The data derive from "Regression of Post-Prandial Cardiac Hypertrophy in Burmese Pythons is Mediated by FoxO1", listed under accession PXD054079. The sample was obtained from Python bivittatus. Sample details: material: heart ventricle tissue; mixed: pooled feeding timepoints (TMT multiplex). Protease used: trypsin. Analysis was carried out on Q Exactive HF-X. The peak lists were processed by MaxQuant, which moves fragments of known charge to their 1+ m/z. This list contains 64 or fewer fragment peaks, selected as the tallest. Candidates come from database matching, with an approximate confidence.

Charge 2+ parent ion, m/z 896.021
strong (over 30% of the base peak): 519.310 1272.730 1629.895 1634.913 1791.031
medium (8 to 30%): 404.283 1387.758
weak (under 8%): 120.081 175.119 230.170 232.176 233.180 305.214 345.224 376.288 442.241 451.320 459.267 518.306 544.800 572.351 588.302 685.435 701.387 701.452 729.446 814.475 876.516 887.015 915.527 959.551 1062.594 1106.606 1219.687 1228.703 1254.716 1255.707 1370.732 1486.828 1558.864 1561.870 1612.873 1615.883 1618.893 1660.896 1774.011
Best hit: [+304.2071]-VDPLFTELLNGIR
Match confidence: 99%
Also possible: none
Molecular formula: C76[13C]7H136N18[15N]2O23; Monoisotopic mass: 1790.0263 Da; Share of listed intensity explained: 72%; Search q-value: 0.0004; Protein match: EIF-2-alpha kinase activator GCN1 (GCN1, A0A9F2WDM8); Organism: Python bivittatus; Measured neutral mass: 1790.027 Da
Assigned peaks:
- 120.081: imm F
- 175.119: y1
- 305.214: tag ion
- 345.224: y3
- 376.288: a1
- 404.283: b1
- 442.241: y4-NH3
- 459.267: y4
- 519.310: b2
- 572.351: y5
- 588.302: internal PLFTE
- 685.435: y6
- 701.387: internal PLFTEL
- 701.452: a4
- 729.446: b4
- 814.475: y7
- 876.516: b5
- 887.015: parent-H2O++
- 915.527: y8
- 959.551: b6-H2O
- 1062.594: y9
- 1106.606: b7
- 1219.687: b8
- 1254.716: y11-H2O
- 1255.707: y11-NH3
- 1272.730: y11
- 1370.732: y12-NH3
- 1387.758: y12
- 1791.031: parent